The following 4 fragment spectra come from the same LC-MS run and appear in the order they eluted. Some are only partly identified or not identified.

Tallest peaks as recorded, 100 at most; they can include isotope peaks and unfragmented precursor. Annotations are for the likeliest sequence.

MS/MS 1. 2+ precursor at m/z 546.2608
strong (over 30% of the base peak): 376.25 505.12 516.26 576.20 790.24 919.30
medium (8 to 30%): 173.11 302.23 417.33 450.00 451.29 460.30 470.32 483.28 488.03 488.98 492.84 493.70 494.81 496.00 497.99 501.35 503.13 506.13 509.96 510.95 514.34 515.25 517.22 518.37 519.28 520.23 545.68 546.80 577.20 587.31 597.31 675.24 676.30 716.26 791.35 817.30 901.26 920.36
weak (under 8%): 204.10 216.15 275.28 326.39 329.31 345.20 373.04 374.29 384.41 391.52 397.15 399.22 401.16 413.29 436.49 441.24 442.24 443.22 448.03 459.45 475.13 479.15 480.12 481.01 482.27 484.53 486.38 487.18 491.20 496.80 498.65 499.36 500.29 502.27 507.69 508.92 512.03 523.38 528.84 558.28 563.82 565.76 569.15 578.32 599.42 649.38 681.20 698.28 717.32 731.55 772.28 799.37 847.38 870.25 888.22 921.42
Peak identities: no ion series assigned
Possible sequences: unidentified

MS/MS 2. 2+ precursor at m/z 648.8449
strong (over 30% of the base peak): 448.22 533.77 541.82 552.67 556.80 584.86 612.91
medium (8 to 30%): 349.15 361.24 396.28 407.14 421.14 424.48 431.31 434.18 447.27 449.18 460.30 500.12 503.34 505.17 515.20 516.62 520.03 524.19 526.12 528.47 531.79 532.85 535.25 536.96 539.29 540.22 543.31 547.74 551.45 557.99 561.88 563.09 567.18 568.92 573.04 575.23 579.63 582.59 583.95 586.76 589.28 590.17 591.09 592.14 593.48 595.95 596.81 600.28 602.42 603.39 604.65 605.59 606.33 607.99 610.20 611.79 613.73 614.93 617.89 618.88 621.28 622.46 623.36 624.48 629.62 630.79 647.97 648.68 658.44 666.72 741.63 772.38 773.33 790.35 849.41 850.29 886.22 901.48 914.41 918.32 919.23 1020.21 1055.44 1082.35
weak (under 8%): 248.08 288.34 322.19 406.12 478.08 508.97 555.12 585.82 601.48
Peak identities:
* 248.08 = y2
* 361.24 = y3 or b3-H2O
* 448.22 = y4
* 449.18 = y4 iso1
* 563.09 = y5
* 584.86 = y10 2+
* 790.35 = y7
* 849.41 = b7
* 850.29 = b7 iso1
* 918.32 = y8 or b8-H2O
* 1055.44 = y9
Possible sequences:
1) [Carbamidomethyl]-ALHQQVDSLTK (tentative)
2) ALH[Carbamidomethyl]QQVDSLTK (speculative)
Positional isomers that this scan does not fully resolve.

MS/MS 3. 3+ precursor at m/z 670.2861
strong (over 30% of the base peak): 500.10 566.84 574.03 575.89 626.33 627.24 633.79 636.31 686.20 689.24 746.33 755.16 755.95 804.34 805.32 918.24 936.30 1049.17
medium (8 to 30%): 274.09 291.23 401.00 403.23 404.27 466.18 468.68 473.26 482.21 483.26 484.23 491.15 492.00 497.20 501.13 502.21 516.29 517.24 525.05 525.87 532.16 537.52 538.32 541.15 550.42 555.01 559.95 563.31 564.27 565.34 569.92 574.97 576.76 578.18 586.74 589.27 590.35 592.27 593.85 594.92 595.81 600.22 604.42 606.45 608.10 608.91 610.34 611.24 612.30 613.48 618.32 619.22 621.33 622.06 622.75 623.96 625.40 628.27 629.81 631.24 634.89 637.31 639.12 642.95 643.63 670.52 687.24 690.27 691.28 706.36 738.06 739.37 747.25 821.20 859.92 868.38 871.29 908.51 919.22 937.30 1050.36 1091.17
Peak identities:
* 274.09 = y2
* 401.00 = b4
* 403.23 = y3
* 500.10 = b5
* 501.13 = b5 iso1
* 541.15 = y9 2+
* 569.92 = y10 2+
* 574.03 = y5
* 574.97 = y5 iso1
* 689.24 = y6
* 690.27 = y6 iso1
* 691.28 = y12 2+
* 755.16 = y13 2+
* 804.34 = y7
* 805.32 = y7 iso1
* 868.38 = b16 2+
* 871.29 = b8
* 918.24 = y8
* 919.22 = y8 iso1
Possible sequences:
1) TNNAVQQN[Deamidated]GYNDDGNEVR (firm)

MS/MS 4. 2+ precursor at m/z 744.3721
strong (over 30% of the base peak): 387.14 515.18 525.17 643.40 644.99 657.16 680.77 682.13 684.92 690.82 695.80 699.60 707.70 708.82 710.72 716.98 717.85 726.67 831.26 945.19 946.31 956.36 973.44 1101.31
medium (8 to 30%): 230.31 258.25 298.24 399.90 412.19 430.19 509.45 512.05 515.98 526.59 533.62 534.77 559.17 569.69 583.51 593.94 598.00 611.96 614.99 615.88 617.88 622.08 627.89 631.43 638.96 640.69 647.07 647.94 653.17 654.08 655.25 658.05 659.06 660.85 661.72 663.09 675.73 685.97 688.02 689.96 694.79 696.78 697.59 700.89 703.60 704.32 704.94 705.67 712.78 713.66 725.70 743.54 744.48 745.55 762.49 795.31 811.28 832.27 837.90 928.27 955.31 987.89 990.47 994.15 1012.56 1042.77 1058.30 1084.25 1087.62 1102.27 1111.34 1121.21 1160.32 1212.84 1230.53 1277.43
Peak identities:
* 387.14 = y3
* 412.19 = b4-H2O
* 430.19 = b4
* 515.18 = y4
* 515.98 = y4 iso1
* 525.17 = b5-H2O
* 643.40 = y5
* 657.16 = b6
* 831.26 = y7
* 832.27 = y7 iso1
* 945.19 = y8
* 946.31 = y8 iso1
* 955.31 = b9-H2O
* 973.44 = b9
* 1058.30 = y9
* 1101.31 = b10
* 1102.27 = b10 iso1
* 1230.53 = y11
Possible sequences:
1) [Carbamidomethyl]-SLATLNSTQQPDR (tentative)

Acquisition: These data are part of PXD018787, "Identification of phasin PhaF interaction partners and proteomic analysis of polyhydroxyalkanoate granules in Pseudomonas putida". The biological source of the sample is Pseudomonas putida KT2440. Pull-down eluates or isolated PHA granules run briefly on SDS-PAGE, two gel slices trypsin-digested; nanoLC on Acclaim PepMap C18 (110 min gradient), LTQ-Orbitrap Velos positive mode, top-15 CID. Sample details: strain: KT2440; material: PHA granules; medium: M63 nitrogen-limited minimal medium with 15 mM sodium octanoate; time: 24 hours; extract: glycerol gradient granule isolation. Peptides were generated by digestion with trypsin. Spectra from LTQ Orbitrap Velos, fragmentation method CID. Expect fragment mass errors of up to 0.5 m/z.